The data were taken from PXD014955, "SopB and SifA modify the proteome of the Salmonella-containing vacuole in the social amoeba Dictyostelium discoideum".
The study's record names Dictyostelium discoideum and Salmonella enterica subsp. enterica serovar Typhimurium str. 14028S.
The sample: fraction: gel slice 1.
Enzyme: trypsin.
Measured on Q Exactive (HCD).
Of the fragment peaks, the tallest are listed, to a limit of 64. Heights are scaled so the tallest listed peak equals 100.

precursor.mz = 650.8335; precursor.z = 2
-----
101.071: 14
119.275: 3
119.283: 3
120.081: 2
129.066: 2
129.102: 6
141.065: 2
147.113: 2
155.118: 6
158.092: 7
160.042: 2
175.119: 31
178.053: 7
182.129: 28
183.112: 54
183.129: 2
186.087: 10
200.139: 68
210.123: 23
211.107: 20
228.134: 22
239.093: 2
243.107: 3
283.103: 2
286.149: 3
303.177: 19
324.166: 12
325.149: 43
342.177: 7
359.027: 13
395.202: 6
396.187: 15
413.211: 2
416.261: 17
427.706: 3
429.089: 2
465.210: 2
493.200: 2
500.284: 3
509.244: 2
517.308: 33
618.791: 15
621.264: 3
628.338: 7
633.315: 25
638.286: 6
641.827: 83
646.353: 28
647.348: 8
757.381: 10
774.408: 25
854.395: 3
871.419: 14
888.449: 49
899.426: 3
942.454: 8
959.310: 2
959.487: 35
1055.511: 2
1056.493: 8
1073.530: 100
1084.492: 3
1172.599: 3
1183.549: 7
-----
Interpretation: QVNANQETLQR, probability 99%
Mods: none
Molecular formula: C52H89N19O20
Calculated monoisotopic mass: 1299.6531 Da
Mass error: -0.5 ppm
Share of listed intensity explained: 77%
Bonds covered: 10 of 10
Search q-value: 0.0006
Protein: Vacuolar proton translocating ATPase 100 kDa subunit (vatM, Q54E04)
Observed mass: 1299.652 Da
Fragment assignments:
101.071	a1
158.092	y1-NH3
175.119	y1
186.087	int NA
200.139	a2
210.123	b2-H2O
211.107	b2-NH3
228.134	b2
243.107	int NQ
286.149	y2-NH3
303.177	y2
324.166	b3-H2O
325.149	b3-NH3
342.177	b3
395.202	b4-H2O
396.187	b4-NH3
413.211	b4
416.261	y3
500.284	y4-NH3
509.244	b5-H2O
517.308	y4
628.338	y5-H2O
638.286	b6-NH3
641.827	prec-H2O(2+)
646.353	y5
757.381	y6-NH3
774.408	y6
871.419	y7-NH3
888.449	y7
942.454	y8-NH3
959.487	y8
1055.511	y9-H2O
1073.530	y9
1172.599	y10